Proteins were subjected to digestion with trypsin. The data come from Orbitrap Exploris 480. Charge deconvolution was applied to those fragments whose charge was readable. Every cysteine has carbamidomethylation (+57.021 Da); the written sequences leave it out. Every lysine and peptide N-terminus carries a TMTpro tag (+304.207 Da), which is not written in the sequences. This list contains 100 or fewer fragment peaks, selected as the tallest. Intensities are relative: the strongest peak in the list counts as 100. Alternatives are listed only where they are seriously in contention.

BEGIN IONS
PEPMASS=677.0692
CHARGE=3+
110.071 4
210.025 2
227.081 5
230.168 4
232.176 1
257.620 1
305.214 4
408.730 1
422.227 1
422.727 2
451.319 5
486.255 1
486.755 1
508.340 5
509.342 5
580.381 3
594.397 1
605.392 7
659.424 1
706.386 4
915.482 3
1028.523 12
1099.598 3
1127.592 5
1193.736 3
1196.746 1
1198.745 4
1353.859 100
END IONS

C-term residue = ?
Residue: lysine (K).

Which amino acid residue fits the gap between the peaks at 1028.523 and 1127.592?
With a residue mass of 99.068, valine (V) matches the gap of 99.069.

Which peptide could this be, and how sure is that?
- NVGMHAGGVLIAPGK - very strong, 99%

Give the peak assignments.
* 110.071 = immonium H
* 305.214 = intact tag
* 422.227 = b(5)²⁺
* 451.319 = y(1)
* 486.255 = b(7)²⁺
* 486.755 = b(7)²⁺ 13C
* 508.340 = y(2)
* 605.392 = y(3)
* 706.386 = b(4)
* 1028.523 = b(8)
* 1099.598 = a(9)
* 1127.592 = b(9)

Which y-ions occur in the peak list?
y1, y2 and y3.